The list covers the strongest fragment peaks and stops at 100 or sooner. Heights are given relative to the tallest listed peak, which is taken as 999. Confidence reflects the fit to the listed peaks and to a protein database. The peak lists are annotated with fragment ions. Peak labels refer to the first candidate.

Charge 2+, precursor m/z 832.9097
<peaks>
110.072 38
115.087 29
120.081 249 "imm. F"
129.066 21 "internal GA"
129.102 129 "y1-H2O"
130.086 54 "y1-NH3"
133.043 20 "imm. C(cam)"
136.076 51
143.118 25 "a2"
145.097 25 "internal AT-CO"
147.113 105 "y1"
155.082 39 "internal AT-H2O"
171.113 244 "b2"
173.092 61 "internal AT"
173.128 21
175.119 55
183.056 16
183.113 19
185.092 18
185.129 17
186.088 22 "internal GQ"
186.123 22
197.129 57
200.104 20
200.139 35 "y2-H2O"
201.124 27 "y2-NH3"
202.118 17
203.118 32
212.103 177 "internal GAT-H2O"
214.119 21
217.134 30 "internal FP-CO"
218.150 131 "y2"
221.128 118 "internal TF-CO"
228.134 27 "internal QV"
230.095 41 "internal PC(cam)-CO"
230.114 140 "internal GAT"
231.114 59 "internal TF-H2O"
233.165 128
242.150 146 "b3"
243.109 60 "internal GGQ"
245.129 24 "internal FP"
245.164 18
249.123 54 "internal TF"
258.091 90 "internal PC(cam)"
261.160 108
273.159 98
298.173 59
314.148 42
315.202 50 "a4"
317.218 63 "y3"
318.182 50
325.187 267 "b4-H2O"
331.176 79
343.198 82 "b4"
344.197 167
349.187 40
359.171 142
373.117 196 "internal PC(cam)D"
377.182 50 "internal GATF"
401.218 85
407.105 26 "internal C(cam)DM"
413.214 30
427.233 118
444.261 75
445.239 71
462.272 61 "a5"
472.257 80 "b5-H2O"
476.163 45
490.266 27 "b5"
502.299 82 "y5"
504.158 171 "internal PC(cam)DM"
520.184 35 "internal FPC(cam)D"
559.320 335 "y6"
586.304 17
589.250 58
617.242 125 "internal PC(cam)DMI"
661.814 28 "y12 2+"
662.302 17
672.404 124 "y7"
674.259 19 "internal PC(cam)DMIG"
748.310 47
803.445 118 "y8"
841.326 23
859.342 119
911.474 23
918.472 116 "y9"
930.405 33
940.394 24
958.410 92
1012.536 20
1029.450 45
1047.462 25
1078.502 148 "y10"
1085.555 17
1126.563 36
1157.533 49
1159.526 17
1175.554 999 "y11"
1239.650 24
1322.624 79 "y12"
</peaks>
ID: LGATFPC(cam)DMIGGQVAK
Conf.: very strong, 99%
Also possible: none
PTMs: carbamidomethylation on C7; Elemental formula: C72H117N19O22S2; Monoisotopic mass: 1663.8062 Da; Mass error: -0.8 ppm; Bond coverage: 13 of 15; Neutral mass: 1663.805 Da

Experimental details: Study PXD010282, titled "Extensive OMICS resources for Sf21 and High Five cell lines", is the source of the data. Organisms in this study: Spodoptera frugiperda and Trichoplusia ni. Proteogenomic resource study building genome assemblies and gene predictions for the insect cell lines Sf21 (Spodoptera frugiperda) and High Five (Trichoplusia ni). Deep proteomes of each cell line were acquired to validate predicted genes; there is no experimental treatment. Experimental condition: strain: Sf21; material: cells; extract: tryptic peptides, high pH reversed-phase prefractionated; method: MaxQuant Andromeda peak list, HCD FTMS. Proteins were subjected to digestion with trypsin. Processing: isotope clusters collapsed and converted to charge 1; other peaks left as measured.